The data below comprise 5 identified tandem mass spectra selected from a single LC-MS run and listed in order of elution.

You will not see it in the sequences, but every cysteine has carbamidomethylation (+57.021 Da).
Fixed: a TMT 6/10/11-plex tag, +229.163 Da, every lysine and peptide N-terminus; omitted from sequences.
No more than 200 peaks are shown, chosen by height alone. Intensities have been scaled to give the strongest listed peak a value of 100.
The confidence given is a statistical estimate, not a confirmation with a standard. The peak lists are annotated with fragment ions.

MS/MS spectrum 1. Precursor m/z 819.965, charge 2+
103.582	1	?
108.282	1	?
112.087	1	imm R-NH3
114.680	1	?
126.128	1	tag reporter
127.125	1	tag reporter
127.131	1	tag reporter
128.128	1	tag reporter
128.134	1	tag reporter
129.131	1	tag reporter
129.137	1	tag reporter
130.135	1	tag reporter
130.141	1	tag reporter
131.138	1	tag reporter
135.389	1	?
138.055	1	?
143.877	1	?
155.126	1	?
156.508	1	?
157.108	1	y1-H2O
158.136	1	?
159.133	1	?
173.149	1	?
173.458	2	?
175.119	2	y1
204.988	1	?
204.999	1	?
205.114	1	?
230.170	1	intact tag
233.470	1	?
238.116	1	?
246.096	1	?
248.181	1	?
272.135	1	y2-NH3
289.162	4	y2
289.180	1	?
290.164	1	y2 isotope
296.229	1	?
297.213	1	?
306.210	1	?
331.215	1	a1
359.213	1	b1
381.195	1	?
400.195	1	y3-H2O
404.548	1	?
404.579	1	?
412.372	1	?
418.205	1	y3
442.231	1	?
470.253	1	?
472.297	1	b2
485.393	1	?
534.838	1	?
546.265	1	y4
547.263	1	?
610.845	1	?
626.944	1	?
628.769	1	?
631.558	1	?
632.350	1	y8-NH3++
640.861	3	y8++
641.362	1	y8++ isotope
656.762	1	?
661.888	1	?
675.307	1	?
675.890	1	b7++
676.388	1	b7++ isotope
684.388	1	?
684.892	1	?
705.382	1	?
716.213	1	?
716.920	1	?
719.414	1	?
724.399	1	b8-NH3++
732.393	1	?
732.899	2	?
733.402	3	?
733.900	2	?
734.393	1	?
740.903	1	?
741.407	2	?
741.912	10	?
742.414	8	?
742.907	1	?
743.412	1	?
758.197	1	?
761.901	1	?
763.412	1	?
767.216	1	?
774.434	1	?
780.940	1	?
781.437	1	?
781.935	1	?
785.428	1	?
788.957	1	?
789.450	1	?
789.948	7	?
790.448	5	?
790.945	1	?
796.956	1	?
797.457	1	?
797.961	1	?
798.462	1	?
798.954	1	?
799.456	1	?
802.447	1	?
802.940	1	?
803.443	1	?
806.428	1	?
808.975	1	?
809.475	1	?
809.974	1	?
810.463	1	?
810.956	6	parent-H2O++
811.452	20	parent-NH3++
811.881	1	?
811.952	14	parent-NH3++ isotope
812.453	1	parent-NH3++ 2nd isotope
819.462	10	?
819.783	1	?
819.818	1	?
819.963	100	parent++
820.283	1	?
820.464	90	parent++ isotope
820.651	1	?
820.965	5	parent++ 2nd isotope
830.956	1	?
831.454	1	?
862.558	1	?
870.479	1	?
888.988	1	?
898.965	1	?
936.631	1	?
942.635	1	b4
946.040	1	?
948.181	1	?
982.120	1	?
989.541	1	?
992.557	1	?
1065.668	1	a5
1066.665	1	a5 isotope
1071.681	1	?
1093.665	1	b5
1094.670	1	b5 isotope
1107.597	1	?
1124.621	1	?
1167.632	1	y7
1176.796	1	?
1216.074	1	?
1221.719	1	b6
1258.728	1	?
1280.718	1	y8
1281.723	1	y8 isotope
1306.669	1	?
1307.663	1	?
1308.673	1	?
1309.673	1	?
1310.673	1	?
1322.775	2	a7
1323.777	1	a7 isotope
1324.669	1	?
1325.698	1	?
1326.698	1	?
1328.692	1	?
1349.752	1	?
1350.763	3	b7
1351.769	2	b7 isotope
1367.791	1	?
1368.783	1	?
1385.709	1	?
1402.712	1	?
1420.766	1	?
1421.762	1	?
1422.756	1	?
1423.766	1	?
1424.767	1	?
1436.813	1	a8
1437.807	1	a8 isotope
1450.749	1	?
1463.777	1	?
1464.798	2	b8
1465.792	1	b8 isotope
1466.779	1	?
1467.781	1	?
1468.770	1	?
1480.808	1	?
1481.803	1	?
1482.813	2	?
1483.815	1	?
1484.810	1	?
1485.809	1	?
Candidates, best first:
  EILKEQENR plus a sodium ion in place of a proton (+21.982 Da), site not determined, 90%

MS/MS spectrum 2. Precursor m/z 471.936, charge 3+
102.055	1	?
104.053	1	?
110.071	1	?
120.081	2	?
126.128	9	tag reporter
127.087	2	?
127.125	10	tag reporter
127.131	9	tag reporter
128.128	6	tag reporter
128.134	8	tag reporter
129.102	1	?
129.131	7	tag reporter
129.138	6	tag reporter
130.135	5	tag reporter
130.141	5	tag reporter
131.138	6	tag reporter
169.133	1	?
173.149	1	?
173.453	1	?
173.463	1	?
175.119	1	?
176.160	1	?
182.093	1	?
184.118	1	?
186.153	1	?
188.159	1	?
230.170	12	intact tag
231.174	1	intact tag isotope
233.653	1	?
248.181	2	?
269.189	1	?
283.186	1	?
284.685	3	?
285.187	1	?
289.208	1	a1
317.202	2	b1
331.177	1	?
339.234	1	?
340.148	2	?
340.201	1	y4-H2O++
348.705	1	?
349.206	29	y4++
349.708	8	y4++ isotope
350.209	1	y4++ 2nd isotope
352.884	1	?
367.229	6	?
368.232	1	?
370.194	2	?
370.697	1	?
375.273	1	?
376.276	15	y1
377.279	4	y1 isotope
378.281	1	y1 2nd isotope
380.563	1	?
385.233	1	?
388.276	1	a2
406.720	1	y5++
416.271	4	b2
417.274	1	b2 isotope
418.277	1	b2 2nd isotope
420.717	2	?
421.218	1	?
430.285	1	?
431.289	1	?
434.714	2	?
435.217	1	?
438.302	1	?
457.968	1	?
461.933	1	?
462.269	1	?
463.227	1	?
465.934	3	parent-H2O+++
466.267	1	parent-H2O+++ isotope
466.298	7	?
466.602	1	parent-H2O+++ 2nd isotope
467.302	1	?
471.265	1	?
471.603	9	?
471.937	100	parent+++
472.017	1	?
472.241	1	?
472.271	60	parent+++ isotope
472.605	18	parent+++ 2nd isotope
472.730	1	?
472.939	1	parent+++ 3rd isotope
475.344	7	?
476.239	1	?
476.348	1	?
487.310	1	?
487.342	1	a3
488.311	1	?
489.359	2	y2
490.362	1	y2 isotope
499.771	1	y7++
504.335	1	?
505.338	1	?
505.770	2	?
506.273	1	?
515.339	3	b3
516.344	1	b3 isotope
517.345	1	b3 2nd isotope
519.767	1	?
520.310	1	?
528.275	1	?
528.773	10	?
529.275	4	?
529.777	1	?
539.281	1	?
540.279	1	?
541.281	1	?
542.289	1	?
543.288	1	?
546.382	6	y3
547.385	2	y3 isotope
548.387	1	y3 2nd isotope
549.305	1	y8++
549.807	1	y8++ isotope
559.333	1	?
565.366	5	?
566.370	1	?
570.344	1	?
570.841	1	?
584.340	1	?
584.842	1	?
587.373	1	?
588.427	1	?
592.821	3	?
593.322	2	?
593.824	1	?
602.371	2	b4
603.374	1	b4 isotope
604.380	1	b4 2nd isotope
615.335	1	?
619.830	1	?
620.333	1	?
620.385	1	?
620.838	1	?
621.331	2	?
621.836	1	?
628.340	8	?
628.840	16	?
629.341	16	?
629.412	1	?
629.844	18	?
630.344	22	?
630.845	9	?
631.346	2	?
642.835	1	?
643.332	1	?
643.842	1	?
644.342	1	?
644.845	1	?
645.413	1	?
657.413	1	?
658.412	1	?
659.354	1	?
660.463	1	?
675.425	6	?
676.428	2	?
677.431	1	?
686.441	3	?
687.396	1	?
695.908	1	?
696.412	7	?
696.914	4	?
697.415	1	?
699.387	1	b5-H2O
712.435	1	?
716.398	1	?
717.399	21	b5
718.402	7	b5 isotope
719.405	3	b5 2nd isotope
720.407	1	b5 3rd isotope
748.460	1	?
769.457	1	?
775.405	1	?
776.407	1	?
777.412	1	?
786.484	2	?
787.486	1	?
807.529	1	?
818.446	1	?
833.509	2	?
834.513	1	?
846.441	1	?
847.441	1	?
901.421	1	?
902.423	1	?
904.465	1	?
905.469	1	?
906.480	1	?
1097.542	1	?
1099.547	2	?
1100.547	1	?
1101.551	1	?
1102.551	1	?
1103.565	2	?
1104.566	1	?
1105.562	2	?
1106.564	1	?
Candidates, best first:
  SVVSDEGLK with a sodium ion in place of a proton (+21.982 Da); the site is not settled, 90%

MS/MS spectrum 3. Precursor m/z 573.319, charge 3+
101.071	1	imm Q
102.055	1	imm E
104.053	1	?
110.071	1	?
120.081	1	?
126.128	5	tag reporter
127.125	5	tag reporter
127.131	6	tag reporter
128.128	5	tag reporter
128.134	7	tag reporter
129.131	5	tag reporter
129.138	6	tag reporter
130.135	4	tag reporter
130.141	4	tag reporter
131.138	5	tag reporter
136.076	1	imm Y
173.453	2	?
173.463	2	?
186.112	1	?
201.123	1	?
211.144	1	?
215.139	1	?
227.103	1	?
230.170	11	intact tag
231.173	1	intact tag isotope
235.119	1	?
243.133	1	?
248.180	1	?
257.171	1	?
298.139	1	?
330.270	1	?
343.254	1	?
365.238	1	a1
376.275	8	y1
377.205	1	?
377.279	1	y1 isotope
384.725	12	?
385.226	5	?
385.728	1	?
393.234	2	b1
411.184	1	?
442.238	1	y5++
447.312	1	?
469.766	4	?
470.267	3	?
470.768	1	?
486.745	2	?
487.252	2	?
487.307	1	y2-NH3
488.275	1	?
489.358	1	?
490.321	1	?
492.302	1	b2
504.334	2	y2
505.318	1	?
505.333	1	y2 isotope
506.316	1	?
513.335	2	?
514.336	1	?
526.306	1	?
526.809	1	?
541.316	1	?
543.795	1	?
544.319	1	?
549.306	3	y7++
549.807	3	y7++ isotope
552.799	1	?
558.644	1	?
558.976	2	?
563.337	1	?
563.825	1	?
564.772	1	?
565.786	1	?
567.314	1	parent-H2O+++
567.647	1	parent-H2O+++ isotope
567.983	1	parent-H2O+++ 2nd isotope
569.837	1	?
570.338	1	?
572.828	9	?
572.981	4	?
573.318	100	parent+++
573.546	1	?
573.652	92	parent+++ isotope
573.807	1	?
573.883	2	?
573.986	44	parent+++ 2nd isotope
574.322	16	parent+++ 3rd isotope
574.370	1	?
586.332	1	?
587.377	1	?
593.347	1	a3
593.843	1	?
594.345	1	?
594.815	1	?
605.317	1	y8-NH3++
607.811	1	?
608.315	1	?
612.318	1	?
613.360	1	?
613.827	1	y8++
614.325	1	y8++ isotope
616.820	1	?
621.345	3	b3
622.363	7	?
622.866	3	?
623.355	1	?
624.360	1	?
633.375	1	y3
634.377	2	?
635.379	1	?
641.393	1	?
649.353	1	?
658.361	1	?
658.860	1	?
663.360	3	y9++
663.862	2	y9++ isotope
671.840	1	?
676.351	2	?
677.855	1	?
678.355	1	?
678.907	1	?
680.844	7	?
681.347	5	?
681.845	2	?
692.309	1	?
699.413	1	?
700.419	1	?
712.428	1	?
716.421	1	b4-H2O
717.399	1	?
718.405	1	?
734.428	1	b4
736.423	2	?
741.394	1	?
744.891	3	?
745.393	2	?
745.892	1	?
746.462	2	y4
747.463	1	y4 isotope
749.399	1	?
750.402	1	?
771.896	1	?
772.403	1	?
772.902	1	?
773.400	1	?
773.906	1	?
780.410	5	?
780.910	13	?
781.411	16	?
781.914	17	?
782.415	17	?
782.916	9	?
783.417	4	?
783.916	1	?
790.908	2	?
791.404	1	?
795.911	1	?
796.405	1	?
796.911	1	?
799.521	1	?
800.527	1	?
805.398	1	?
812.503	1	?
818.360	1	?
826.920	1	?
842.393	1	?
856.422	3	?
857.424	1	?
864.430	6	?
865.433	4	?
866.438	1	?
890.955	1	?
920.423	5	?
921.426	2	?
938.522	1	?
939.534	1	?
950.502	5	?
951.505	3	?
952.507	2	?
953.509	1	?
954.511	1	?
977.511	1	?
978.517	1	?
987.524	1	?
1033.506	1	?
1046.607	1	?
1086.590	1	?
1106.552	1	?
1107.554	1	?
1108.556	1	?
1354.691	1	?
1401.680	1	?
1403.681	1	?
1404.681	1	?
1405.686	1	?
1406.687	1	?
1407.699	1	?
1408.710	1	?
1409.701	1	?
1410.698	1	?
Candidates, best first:
  YVELTDLEQK, carrying a sodium ion in place of a proton (+21.982 Da) at an undetermined site, 90%

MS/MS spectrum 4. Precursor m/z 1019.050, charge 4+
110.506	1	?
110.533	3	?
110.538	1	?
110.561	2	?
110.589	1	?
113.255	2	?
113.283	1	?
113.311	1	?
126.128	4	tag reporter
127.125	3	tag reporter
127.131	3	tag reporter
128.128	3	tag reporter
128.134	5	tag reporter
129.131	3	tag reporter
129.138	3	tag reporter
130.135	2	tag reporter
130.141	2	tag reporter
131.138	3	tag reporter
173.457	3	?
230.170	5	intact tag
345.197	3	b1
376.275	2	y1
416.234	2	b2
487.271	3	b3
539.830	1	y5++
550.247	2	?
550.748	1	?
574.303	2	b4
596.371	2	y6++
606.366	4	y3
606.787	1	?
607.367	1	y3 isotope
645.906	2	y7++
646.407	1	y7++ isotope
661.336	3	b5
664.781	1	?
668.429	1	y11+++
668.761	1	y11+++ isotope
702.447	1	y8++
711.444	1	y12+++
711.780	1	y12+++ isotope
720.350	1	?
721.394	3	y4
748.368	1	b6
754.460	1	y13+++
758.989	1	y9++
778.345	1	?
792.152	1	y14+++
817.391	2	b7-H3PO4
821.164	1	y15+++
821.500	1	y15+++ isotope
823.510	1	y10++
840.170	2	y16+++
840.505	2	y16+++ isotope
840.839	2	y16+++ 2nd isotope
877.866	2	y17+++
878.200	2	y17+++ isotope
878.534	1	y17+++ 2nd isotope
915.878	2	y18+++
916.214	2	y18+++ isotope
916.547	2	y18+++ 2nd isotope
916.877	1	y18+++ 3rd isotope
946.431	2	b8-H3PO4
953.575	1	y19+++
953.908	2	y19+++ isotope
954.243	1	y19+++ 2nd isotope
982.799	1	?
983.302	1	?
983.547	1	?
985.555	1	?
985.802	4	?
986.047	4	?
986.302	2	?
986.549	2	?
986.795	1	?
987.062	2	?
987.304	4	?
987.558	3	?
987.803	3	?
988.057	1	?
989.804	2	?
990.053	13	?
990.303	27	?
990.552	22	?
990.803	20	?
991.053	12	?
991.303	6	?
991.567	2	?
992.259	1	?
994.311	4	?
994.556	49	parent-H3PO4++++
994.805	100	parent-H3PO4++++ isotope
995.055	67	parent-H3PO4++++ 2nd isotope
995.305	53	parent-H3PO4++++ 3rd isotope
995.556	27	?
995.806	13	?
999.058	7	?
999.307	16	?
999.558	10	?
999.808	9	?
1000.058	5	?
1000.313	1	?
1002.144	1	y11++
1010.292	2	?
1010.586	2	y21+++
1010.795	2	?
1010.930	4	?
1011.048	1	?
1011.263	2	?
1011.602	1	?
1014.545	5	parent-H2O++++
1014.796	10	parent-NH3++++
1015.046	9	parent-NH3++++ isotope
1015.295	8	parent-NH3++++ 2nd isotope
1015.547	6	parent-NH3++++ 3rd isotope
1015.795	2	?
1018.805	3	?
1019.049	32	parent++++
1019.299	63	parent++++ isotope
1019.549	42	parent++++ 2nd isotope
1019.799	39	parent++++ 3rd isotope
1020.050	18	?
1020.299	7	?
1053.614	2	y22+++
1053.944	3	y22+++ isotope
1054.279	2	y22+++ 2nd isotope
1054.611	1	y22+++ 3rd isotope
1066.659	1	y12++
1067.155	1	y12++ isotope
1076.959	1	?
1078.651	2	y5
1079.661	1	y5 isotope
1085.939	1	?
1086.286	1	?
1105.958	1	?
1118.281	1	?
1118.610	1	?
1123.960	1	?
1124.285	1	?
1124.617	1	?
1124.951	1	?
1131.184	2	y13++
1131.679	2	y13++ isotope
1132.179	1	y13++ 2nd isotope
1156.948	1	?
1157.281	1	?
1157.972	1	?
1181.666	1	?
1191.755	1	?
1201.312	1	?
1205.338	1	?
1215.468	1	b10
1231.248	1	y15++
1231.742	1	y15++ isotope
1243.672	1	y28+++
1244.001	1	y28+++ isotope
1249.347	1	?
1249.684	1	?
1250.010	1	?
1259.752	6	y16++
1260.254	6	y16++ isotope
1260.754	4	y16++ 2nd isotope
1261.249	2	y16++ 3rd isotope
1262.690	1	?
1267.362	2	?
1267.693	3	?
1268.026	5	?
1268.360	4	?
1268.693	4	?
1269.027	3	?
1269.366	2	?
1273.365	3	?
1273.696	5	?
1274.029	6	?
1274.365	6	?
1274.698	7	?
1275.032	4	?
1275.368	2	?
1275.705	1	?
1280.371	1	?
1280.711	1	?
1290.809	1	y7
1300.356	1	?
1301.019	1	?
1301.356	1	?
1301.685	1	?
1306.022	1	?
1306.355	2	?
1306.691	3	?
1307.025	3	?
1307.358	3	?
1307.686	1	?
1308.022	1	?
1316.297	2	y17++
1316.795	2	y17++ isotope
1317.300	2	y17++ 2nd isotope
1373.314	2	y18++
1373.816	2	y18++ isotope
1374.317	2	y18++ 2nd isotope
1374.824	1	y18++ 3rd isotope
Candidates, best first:
  DAASSSS(ph)EGNLNLGSLEEKEIIVIKDTEK, 90%
  DAASSS(ph)SEGNLNLGSLEEKEIIVIKDTEK, 5%
PTMs: phosphorylation on S7 | Monoisotopic mass: 4072.1640 Da

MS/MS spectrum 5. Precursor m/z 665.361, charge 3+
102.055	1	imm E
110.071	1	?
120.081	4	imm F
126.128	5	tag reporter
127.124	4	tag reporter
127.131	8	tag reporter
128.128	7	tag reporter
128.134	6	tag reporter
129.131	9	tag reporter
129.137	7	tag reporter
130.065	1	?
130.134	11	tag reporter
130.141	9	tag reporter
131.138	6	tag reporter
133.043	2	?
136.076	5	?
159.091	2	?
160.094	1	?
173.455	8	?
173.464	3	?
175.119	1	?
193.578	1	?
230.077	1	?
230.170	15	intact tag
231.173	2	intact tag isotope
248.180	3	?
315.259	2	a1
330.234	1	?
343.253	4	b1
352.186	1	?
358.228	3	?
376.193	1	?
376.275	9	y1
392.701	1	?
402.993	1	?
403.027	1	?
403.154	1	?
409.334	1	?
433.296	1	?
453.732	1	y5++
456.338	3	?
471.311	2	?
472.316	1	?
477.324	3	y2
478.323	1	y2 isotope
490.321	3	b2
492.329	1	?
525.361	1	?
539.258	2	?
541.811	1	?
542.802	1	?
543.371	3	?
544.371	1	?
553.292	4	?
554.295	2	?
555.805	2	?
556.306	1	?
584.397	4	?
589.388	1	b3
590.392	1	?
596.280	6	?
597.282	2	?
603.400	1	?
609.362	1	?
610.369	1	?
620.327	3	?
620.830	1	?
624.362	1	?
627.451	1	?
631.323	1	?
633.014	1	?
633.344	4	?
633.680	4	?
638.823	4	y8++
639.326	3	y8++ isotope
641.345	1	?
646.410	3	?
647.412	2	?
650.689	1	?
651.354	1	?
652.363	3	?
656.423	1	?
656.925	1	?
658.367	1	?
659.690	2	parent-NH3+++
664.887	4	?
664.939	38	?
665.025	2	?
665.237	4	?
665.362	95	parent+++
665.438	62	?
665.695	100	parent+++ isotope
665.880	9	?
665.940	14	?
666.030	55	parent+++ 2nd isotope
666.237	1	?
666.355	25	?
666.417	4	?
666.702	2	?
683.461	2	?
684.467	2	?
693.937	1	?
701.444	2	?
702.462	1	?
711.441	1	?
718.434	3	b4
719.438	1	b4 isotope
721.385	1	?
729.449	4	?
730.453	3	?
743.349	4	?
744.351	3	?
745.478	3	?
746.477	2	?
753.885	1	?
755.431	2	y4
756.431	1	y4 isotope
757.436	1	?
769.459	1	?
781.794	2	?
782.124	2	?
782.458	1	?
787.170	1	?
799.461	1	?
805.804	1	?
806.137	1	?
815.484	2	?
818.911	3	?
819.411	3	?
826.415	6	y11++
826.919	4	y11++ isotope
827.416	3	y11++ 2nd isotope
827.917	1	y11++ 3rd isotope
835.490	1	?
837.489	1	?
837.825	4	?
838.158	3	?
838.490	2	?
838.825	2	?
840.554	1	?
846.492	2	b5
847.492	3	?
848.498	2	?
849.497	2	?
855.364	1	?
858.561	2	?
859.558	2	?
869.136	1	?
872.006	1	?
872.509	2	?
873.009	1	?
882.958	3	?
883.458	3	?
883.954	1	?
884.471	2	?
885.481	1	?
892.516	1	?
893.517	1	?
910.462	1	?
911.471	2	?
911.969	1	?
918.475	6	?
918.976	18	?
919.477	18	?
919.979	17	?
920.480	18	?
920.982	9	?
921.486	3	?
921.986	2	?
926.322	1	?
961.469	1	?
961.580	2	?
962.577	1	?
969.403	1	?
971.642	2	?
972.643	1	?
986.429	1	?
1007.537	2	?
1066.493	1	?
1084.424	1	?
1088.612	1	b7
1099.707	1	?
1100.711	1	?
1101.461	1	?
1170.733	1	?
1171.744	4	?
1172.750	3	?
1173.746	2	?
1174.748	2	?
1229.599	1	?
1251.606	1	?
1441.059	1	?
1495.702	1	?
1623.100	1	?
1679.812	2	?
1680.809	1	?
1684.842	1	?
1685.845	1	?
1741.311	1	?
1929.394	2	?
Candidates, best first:
  LFVEQLEEFMTK and a sodium ion in place of a proton (+21.982 Da), position not fixed by the fragments, 90%

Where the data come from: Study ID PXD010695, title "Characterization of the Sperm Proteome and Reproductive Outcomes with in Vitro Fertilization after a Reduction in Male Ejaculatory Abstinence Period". The sample was obtained from Homo sapiens. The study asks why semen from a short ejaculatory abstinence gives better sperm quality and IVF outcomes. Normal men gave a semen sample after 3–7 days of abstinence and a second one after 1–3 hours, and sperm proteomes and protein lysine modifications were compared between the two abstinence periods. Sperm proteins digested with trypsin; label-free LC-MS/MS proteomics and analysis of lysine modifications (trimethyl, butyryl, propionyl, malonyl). The sample: material: sperm from semen; clinical group: normal. Protease for the digest: trypsin. The fragmentation method was HCD, and the measurements were made on Orbitrap Fusion.